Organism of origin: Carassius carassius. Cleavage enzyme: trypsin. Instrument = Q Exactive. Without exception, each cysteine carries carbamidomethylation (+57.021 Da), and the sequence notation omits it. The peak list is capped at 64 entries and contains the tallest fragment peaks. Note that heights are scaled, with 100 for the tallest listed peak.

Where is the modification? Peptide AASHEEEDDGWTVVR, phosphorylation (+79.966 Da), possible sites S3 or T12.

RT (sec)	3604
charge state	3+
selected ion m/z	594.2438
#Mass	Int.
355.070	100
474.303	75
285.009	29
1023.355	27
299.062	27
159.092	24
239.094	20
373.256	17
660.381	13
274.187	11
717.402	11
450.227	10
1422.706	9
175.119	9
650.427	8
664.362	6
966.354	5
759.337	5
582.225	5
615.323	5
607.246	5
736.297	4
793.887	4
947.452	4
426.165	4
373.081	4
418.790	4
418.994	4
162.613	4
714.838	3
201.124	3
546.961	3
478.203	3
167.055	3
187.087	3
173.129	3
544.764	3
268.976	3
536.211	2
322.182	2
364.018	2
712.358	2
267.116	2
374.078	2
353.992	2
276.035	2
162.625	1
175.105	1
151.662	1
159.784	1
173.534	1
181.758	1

S3 is the modified position, so the peptide reads AAS[Phospho]HEEEDDGWTVVR. y4 at 474.303, y5 at 660.381 and y6 at 717.402 will fit S3 but will not fit T12.

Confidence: confident
Peak annotations: 159.092 = W immonium | 173.129 = internal-TV-CO | 175.119 = y1 | 201.124 = internal-TV | 274.187 = y2 | 322.182 = y5-NH3++ | 373.256 = y3 | 426.165 = b8-H3PO4++ | 474.303 = y4 | 478.203 = b5-H3PO4 | 607.246 = b6-H3PO4 | 660.381 = y5 | 717.402 = y6 | 947.452 = y8 | 1023.355 = b10-H3PO4